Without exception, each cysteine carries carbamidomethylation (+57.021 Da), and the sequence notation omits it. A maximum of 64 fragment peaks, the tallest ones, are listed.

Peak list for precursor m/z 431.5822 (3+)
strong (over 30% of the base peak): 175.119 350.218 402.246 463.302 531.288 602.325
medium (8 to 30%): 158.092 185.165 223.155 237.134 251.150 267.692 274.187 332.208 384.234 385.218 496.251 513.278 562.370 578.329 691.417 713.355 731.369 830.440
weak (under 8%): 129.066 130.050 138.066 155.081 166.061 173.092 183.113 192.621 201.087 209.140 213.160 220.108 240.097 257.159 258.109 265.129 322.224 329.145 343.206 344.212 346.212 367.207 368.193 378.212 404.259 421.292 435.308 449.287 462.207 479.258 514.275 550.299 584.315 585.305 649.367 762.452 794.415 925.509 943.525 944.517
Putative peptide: IVHIVEAEQVR (almost certain, 99%)
Modified residues: none | Elemental formula: C57H97N17O17 | Monoisotopic mass: 1291.7248 Da | Precursor error: -0.0 ppm | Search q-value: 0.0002 | Precursor neutral mass: 1291.725 Da | Order not shown by the fragments: I1-V2
Fragment annotation: {"158.092": "y1-NH3", "173.092": "internal-EA-CO", "175.119": "y1", "185.165": "a2", "201.087": "internal-EA", "209.140": "internal-VH-CO", "213.160": "b2", "223.155": "internal-HI-CO", "237.134": "internal-VH", "240.097": "internal-EQ-H2O", "251.150": "internal-HI", "257.159": "y2-NH3", "258.109": "internal-EQ", "274.187": "y2", "322.224": "a3", "329.145": "internal-AEQ", "332.208": "b3-H2O", "346.212": "b6²⁺", "350.218": "b3", "384.234": "y3-H2O", "385.218": "y3-NH3", "402.246": "y3", "435.308": "a4", "449.287": "internal-VHIV", "463.302": "b4", "479.258": "internal-HIVE", "513.278": "y4-H2O", "514.275": "y4-H2O iso1", "531.288": "y4", "562.370": "b5", "584.315": "y5-H2O", "602.325": "y5", "691.417": "b6", "713.355": "y6-H2O", "731.369": "y6", "762.452": "b7", "830.440": "y7", "925.509": "y8-H2O", "943.525": "y8", "944.517": "y8 iso1"}

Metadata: Origin (species): Mycobacterium tuberculosis TBR27. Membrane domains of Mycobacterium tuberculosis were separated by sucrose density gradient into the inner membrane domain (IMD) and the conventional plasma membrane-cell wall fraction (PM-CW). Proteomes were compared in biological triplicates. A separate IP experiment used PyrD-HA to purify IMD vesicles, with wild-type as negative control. Digest: trypsin. Data were collected on Q Exactive.